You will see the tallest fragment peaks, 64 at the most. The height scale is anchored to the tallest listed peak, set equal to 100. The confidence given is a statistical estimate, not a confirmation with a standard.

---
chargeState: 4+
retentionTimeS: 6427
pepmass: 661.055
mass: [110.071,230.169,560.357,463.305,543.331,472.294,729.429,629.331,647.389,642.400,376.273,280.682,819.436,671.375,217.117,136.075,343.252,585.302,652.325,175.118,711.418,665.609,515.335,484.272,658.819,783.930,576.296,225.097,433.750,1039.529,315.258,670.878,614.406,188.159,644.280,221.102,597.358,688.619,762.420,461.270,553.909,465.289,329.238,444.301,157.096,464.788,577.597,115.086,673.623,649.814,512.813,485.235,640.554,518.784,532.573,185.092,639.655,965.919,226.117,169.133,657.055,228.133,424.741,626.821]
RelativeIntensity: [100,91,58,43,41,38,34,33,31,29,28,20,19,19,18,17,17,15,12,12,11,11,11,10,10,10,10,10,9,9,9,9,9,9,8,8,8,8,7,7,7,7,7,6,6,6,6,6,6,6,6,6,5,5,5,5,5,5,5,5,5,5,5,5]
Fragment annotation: 376.27 -> y1 +K[TMT6plex]; 463.31 -> y2 +S; 560.36 -> y3 +P; 280.68 -> y3++; 647.39 -> y4 +S; 762.42 -> y5 +D; 819.44 -> y6 +G; 1039.53 -> y8 +GY; 343.25 -> b1 +[TMT6plex]-L; 472.29 -> b2 +E; 543.33 -> b3 +A; 642.40 -> b4 +V; 729.43 -> b5 +S; 433.75 -> b6++ +H; 484.27 -> b7++ +T; 585.30 -> b9++ +SD; 658.82 -> b10++ +M[Oxidation]; 485.24 -> b11+++ +H; 553.91 -> b13+++ +C[Methylthio]G; 665.61 -> b16+++ +YGD; 711.42 -> b5-H2O; 424.74 -> b6-H2O++; 518.78 -> b8-H2O++; 576.30 -> b9-H2O++; 649.81 -> b10-H2O++; 315.26 -> a1; 444.30 -> a2; 515.34 -> a3; 614.41 -> a4; 157.10 -> int SP-CO; 185.09 -> int SP; 225.10 -> int SH; 110.07 -> imm H; 136.08 -> imm Y; 230.17 -> intact tag
Candidate: [TMT6plex]-LEAVSHTSDM[Oxidation]HC[Methylthio]GYGDSPSK[TMT6plex]
Probability: 99%
Chemical formula: C104[13C]8H175N27[15N]2O38S3
Calculated mass: 2640.2024 Da
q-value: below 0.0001

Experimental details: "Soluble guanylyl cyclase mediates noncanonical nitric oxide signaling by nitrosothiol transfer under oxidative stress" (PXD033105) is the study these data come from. Species in the dataset: Mus musculus and Rattus norvegicus. The digestion used trypsin. Spectra from Q Exactive HF.